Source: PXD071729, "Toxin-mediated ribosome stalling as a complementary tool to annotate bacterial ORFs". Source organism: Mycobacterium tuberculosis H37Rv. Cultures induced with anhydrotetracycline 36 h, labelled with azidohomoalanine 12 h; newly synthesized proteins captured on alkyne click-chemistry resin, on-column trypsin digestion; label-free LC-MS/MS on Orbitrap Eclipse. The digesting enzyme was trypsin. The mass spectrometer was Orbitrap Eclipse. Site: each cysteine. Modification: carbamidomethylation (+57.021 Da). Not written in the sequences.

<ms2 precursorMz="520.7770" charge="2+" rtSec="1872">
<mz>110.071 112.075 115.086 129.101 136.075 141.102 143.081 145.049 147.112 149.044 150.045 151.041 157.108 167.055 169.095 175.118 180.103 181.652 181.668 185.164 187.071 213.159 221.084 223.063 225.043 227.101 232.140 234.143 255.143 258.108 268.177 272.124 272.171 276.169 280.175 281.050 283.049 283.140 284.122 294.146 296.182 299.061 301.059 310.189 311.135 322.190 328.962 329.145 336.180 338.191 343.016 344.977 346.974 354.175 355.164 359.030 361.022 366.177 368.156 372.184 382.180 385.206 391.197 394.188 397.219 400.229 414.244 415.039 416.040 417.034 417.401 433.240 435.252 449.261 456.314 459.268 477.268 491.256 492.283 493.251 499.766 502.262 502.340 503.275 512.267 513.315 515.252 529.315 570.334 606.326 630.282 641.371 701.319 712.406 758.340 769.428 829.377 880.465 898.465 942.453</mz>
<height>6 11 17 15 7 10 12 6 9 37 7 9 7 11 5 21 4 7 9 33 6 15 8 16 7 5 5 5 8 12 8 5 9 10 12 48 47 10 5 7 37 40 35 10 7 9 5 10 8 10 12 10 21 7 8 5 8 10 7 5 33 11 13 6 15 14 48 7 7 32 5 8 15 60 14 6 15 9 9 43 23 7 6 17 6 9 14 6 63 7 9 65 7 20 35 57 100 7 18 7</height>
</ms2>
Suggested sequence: AAEGAAGVPAAR
Conf.: 99%
Formula: C43H73N15O15; Mass error: -1.5 ppm; Cleavages seen: 8 of 11; Source protein: HNH nuclease domain-containing protein (Rv3074, I6XG38); Neutral mass: 1039.539 Da
Fragment annotation: 115.086 = a(2), 143.081 = b(2), 157.108 = y(1)-H2O, 175.118 = y(1), 258.108 = int AEG, 272.124 = b(3), 311.135 = b(4)-H2O, 329.145 = b(4), 397.219 = y(4)-NH3, 414.244 = y(4), 512.267 = precursor-NH3++, 513.315 = y(5), 570.334 = y(6), 641.371 = y(7), 712.406 = y(8), 769.428 = y(9), 880.465 = y(10)-H2O, 898.465 = y(10)
Likely also present: VLAGADDQPR (2+), giving 213.159 = b(2), 272.171 = y(2), 400.229 = y(3), 515.252 = y(4), 630.282 = y(5), 701.319 = y(6), 758.340 = y(7), 829.377 = y(8)